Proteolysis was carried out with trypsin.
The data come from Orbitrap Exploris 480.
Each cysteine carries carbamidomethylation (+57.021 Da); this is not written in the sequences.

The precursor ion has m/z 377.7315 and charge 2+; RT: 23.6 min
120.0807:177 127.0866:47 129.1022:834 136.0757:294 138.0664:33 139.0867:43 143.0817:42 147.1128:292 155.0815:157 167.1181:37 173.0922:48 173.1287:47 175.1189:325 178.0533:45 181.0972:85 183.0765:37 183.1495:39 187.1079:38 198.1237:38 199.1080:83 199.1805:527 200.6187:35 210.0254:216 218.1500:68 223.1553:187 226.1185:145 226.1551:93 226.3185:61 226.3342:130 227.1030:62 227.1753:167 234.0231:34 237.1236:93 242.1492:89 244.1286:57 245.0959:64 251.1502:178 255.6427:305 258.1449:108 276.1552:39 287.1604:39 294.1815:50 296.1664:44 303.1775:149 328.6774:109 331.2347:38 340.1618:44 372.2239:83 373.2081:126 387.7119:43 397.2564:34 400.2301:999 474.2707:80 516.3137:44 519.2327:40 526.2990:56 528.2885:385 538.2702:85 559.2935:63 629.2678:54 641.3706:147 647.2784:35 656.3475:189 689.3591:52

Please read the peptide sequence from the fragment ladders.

Since the precursor at m/z 377.7315 has charge 2+, its neutral mass is 753.448 Da.

y series, C-terminal end first, starting from the mass of water plus a proton (19.018):
y1 175.1189: +156.1011 = R
y? 303.1775: +128.0586 = a gap that fits Q, or A + G (order open)
y? 400.2301: +97.0526 = P
y? 528.2885: +128.0584 = Q
y? 641.3706: +113.0821 = L/I
The gap from the last y ion to the whole peptide (MH+) is 113.09, which corresponds to L/I

The steps fix LLQP[128.0586 Da]R, where a mass stands for residues that they leave open. Leu and Ile weigh the same, so both are written L.

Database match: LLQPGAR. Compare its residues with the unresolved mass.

- GA: calculated 128.059, observed 128.0586
Its calculated mass is 753.450 Da, and the precursor gives 753.448.

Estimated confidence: 99%
Fragment matches:
y1	175.1189
a2	199.1805
y4++	200.6187
int. PGA	226.1185
b2	227.1753
y3	303.1775
y4	400.2301
y5	528.2885
y6	641.3706